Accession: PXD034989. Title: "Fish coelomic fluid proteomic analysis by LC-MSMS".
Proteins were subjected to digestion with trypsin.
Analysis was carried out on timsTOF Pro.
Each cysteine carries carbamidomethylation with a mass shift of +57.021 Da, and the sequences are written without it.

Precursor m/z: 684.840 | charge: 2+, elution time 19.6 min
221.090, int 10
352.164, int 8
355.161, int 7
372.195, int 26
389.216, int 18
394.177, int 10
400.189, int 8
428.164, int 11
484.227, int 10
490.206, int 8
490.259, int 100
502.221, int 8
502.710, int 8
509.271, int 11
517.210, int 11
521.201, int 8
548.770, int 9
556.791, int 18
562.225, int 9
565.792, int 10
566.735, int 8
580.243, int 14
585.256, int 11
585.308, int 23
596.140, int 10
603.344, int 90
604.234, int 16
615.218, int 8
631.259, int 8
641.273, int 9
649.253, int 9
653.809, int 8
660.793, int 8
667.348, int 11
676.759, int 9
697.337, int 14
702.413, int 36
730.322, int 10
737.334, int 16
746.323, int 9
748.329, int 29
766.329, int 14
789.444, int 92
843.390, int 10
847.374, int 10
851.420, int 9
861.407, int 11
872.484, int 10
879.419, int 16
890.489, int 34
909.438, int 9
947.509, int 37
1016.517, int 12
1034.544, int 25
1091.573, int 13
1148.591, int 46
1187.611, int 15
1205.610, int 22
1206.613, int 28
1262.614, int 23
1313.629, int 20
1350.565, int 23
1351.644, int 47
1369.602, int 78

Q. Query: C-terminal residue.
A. That is lysine (K).

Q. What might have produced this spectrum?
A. YGGGSGTSVITQNK
Confidence: 99%

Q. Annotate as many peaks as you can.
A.
221.09 → b2
372.20 → y3-NH3
389.22 → y3
490.26 → y4
509.27 → y10-NH3(2+)
562.23 → b7-H2O
565.79 → y12-H2O(2+)
580.24 → b7
603.34 → y5
649.25 → b8-H2O
702.41 → y6
748.33 → b9-H2O
766.33 → b9
789.44 → y7
851.42 → a10
861.41 → b10-H2O
872.48 → y8-H2O
879.42 → b10
890.49 → y8
947.51 → y9
1016.52 → y10-H2O
1034.54 → y10
1091.57 → y11
1148.59 → y12
1187.61 → y13-H2O
1205.61 → y13
1206.61 → y13 iso1

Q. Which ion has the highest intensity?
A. The peak at m/z 490.259 is assigned to y4, which represents the last 4 residues (TQNK), charge 1+.